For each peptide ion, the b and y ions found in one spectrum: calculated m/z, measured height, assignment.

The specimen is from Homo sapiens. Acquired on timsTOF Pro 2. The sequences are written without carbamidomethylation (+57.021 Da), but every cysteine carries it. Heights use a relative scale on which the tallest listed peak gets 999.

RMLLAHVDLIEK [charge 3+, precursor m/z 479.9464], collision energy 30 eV
```text
276.155(245) [y2]
361.710(347) [b6 2+]
401.233(182) [b3]
468.758(999) [b8 2+]
502.324(262) [y4]
514.317(190) [b4]
525.300(42) [b9 2+]
585.354(716) [b5]
617.350(186) [y5]
716.419(59) [y6]
722.413(250) [b6]
853.478(267) [y7]
936.508(140) [b8]
```

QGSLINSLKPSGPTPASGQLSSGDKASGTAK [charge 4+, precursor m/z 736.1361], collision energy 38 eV
```text
376.219(253) [y4]
417.719(264) [y9 2+]
461.235(333) [y10 2+]
463.251(551) [y5]
471.274(321) [b9 2+]
504.751(505) [y11 2+]
534.288(310) [y6]
561.293(482) [y12 2+]
662.383(448) [y7]
697.350(735) [y15 2+]
700.362(264) [b7]
739.404(368) [b15 2+]
781.394(999) [y17 2+]
834.432(241) [y9]
908.955(609) [y20 2+]
921.464(344) [y10]
952.471(539) [y21 2+]
1000.998(505) [y22 2+]
1008.496(597) [y11]
1038.594(643) [b10]
1121.580(115) [y12]
1121.587(287) [y24 2+]
1165.103(138) [y25 2+]
1182.648(126) [b12]
1249.638(310) [y13]
```

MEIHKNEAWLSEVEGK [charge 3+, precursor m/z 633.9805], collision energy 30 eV
```text
204.134(208) [y2]
261.090(183) [b2]
333.177(408) [y3]
377.189(882) [b6 2+]
432.245(682) [y4]
441.711(100) [b7 2+]
477.229(300) [b8 2+]
511.233(366) [b4]
561.288(433) [y5]
570.269(658) [b9 2+]
626.811(166) [b10 2+]
639.328(882) [b5]
648.320(999) [y6]
734.848(383) [b12 2+]
753.371(83) [b6]
761.404(475) [y7]
763.884(491) [y13 2+]
820.426(516) [y14 2+]
882.414(225) [b7]
884.947(583) [y15 2+]
947.483(100) [y8]
953.451(475) [b8]
1018.520(92) [y9]
1139.530(208) [b9]
1261.606(358) [y11]
1339.646(92) [b11]
1389.701(83) [y12]
```

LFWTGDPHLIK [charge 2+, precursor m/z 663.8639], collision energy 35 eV
```text
260.197(500) [y2]
373.281(511) [y3]
510.340(272) [y4]
548.287(261) [b4]
607.393(999) [y5]
779.441(443) [y7]
880.489(488) [y8]
1066.568(329) [y9]
1213.636(511) [y10]
```

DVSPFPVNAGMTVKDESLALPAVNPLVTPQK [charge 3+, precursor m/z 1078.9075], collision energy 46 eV
```text
399.187(651) [b4]
546.256(318) [b5]
582.343(620) [y11 2+]
742.377(363) [b7]
979.980(590) [b19 2+]
995.588(151) [y9]
1036.522(424) [b20 2+]
1154.633(666) [y22 2+]
1163.678(726) [y11]
1345.233(999) [y26 2+]
```

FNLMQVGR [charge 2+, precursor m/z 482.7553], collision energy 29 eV
```text
262.119(609) [b2]
331.209(165) [y3]
375.203(96) [b3]
459.267(729) [y4]
506.243(156) [b4]
590.308(472) [y5]
703.392(999) [y6]
817.435(266) [y7]
```

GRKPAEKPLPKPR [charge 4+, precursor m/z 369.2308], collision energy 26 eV
```text
272.172(460) [y2]
342.225(699) [b3]
384.230(779) [b7 2+]
400.267(999) [y3]
439.278(450) [b4]
489.298(679) [b9 2+]
497.319(539) [y4]
510.315(150) [b5]
639.357(470) [b6]
707.456(230) [y6]
767.452(420) [b7]
```

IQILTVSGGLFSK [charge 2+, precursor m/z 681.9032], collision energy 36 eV
```text
234.145(708) [y2]
242.150(854) [b2]
355.234(944) [b3]
381.213(836) [y3]
468.318(182) [b4]
494.297(890) [y4]
551.319(182) [y5]
608.340(999) [y6]
695.372(926) [y7]
794.441(999) [y8]
869.509(563) [b9]
895.488(745) [y9]
1008.572(854) [y10]
1121.656(781) [y11]
```

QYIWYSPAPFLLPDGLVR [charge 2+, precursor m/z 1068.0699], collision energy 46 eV
```text
292.129(903) [b2]
405.213(941) [b3]
444.293(403) [y4]
591.293(403) [b4]
656.373(730) [y6]
754.356(711) [b5]
841.388(999) [b6]
1106.531(538) [b9]
1294.752(192) [y12]
1544.847(845) [y14]
```

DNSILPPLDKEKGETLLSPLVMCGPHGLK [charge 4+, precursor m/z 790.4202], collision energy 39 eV
```text
317.109(425) [b3]
317.218(712) [y3]
430.193(337) [b4]
454.277(387) [y4]
543.277(175) [b5]
604.818(662) [y11 2+]
608.352(125) [y6]
640.330(649) [b6]
648.334(500) [y12 2+]
704.876(437) [y13 2+]
768.382(312) [y7]
899.423(262) [y8]
998.491(137) [y9]
1024.549(774) [b19 2+]
1081.091(150) [b20 2+]
1111.575(125) [y10]
1208.628(262) [y11]
1211.645(275) [y22 2+]
1295.660(325) [y12]
1308.698(137) [y24 2+]
1408.744(999) [y13]
```